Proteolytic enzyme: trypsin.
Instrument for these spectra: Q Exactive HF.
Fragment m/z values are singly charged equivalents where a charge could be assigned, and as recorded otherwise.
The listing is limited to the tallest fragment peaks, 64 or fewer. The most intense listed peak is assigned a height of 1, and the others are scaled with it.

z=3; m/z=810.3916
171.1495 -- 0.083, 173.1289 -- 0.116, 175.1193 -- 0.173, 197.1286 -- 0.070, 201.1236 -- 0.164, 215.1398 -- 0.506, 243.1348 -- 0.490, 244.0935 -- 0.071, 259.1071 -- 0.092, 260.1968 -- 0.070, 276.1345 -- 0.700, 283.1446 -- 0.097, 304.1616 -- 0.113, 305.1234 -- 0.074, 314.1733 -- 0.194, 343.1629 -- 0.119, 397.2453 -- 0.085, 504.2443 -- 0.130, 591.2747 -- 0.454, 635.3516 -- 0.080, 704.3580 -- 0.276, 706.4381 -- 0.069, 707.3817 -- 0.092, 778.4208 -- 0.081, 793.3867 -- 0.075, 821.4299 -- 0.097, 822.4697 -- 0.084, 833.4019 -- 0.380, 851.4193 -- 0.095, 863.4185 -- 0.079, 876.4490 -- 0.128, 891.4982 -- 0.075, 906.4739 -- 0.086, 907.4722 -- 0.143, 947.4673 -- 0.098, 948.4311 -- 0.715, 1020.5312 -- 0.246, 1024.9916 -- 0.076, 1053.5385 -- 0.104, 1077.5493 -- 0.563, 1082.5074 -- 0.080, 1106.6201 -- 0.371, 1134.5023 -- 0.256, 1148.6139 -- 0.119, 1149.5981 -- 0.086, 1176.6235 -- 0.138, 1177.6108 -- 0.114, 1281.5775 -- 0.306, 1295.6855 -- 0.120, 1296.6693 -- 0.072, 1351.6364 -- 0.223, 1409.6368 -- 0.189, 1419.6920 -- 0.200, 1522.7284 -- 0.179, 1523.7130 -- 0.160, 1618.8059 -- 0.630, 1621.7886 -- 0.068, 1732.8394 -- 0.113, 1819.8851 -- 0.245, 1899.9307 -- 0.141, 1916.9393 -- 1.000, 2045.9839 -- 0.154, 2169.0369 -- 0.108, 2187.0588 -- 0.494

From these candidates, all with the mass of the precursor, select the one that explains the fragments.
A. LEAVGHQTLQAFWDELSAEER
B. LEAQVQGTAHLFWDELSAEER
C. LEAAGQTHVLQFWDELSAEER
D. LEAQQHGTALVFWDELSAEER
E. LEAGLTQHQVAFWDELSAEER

Best fit: C
Counting the matched b and y ions gives 16 for A, 15 for B, 19 for C, 15 for D and 16 for E.

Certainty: 90%
Ions assigned: int(LS-CO) 173.1289; y1 175.1193; int(LS) 201.1236; a2 215.1398; b2 243.1348; int(QF) 276.1345; y2 304.1616; b3 314.1733; y4 504.2443; y5 591.2747; y6 704.3580; y7 833.4019; b15(2+) 863.4185; b9 907.4722; y8 948.4311; y9 1134.5023; b11 1148.6139; y10 1281.5775; b12 1295.6855; y11 1409.6368; y12 1522.7284; y13 1621.7886; y19-H2O 2169.0369; y19 2187.0588